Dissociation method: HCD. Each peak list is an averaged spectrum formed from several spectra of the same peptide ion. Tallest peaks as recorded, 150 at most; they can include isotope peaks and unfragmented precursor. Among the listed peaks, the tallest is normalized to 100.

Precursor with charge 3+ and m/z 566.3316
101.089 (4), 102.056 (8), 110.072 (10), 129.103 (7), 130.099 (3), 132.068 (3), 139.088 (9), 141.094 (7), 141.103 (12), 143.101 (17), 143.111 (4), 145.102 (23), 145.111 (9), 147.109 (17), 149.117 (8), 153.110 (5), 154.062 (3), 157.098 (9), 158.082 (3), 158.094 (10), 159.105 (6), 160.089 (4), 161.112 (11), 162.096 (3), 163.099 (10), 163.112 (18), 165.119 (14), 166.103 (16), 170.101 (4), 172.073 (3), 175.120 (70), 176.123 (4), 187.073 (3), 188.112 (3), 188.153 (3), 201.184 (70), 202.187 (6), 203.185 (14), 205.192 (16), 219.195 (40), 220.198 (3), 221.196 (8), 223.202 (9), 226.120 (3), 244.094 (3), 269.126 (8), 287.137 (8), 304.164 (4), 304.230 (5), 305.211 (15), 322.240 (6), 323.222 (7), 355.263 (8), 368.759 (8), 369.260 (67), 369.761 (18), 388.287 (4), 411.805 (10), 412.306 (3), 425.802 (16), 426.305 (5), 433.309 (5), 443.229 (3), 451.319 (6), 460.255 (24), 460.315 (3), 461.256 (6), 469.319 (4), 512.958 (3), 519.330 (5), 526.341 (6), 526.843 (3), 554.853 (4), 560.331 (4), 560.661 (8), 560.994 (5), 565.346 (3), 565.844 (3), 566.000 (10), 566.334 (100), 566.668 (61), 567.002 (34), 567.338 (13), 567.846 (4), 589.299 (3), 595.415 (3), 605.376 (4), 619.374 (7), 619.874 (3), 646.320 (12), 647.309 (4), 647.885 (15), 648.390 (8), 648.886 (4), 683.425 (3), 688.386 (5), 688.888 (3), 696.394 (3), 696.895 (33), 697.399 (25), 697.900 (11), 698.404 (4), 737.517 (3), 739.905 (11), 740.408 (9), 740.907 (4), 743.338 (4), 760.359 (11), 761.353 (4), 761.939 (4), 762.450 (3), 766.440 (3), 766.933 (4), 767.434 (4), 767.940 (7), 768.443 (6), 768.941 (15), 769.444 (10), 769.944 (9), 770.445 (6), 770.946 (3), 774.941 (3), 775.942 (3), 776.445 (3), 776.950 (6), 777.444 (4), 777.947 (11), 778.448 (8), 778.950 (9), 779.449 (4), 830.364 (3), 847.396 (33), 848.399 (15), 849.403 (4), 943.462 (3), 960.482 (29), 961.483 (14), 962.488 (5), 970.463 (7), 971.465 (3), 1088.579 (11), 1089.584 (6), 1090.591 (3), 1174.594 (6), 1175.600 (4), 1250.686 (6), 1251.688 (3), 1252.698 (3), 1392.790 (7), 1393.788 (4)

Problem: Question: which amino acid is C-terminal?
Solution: The residue is arginine (R).

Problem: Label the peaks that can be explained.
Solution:
* 175.120 = y1 +R
* 304.164 = y2 +E
* 460.255 = y4 +GV
* 589.299 = y5 +E
* 646.320 = y6 +G
* 760.359 = y7 +N
* 847.396 = y8 +S
* 960.482 = y9 +I
* 737.517 = b1 +(itraq8)-K(itraq8)
* 369.260 = b1²⁺
* 425.802 = b2²⁺ +I
* 469.319 = b3²⁺ +S
* 526.341 = b4²⁺ +N
* 554.853 = b5²⁺ +G
* 619.374 = b6²⁺ +E
* 647.885 = b7²⁺ +G
* 761.939 = b9²⁺ +VE
* 158.094 = y1-NH3
* 287.137 = y2-NH3
* 443.229 = y4-NH3
* 743.338 = y7-NH3
* 830.364 = y8-NH3
* 943.462 = y9-NH3
* 460.315 = b3-H2O²⁺
* 560.331 = parent-H2O³⁺
* 560.661 = parent-NH3³⁺
* 566.334 = parent³⁺
* 244.094 = internal GEG
* 102.056 = E immonium
* 305.211 = cleaved tag
* 176.123 = y1+i
* 369.761 = b1²⁺+i
* 426.305 = b2²⁺+i
* 461.256 = y4+i
* 526.843 = b4²⁺+i
* 560.994 = parent-NH3³⁺+i
* 566.668 = parent³⁺+i
* 567.002 = parent³⁺+2i
* 567.338 = parent³⁺+3i
* 619.874 = b6²⁺+i
* 648.390 = b7²⁺+i
* 648.886 = b7²⁺+2i
* 761.353 = y7+i
* 762.450 = b9²⁺+i
* 848.399 = y8+i
* 849.403 = y8+2i
* 961.483 = y9+i
* 962.488 = y9+2i

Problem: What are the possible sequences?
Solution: (itraq8)-K(itraq8)ISNGEGVER - 99%